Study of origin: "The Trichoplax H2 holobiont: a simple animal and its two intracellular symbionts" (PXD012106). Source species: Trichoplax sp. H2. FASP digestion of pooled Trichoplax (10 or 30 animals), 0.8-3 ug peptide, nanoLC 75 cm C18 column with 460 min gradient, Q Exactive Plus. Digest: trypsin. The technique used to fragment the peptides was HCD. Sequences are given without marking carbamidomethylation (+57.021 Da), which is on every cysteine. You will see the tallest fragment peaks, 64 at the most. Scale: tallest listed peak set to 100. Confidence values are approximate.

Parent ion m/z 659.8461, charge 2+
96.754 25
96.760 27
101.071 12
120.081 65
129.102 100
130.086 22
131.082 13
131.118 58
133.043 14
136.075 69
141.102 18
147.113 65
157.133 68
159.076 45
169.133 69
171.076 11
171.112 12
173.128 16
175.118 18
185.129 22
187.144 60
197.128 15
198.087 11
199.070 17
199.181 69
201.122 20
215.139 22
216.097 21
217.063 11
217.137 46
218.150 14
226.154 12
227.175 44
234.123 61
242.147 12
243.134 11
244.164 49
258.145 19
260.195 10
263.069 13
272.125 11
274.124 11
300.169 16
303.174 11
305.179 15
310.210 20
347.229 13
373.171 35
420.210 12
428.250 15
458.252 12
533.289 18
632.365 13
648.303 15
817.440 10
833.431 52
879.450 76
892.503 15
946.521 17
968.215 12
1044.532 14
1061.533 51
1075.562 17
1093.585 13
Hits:
1) TGVDLNSVIDSAK, probability 99%
PTMs: none | Calculated mass: 1317.6776 Da | Mass error: +0.0 ppm | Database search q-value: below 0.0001 | Source protein: hydroxymethylglutaryl-CoA lyase (TRIADDRAFT_61193, B3SAA4)
Explained peaks:
96.754 25 unknown
96.760 27 unknown
101.071 12 unknown
120.081 65 unknown
129.102 100 y1-H2O
130.086 22 y1-NH3
131.082 13 a2
131.118 58 unknown
133.043 14 unknown
136.075 69 unknown
141.102 18 unknown
147.113 65 y1
157.133 68 unknown
159.076 45 b2
169.133 69 unknown
171.076 11 unknown
171.112 12 unknown
173.128 16 unknown
175.118 18 unknown
185.129 22 unknown
187.144 60 unknown
197.128 15 unknown
198.087 11 unknown
199.070 17 unknown
199.181 69 unknown
201.122 20 y2-NH3
215.139 22 unknown
216.097 21 unknown
217.063 11 unknown
217.137 46 unknown
218.150 14 y2
226.154 12 unknown
227.175 44 unknown
234.123 61 unknown
242.147 12 unknown
243.134 11 unknown
244.164 49 unknown
258.145 19 b3
260.195 10 unknown
263.069 13 unknown
272.125 11 GVD internal
274.124 11 unknown
300.169 16 unknown
303.174 11 unknown
305.179 15 y3
310.210 20 unknown
347.229 13 unknown
373.171 35 b4
420.210 12 y4
428.250 15 unknown
458.252 12 unknown
533.289 18 y5
632.365 13 y6
648.303 15 unknown
817.440 10 unknown
833.431 52 y8
879.450 76 unknown
892.503 15 unknown
946.521 17 y9
968.215 12 unknown
1044.532 14 y10-NH3
1061.533 51 y10
1075.562 17 unknown
1093.585 13 unknown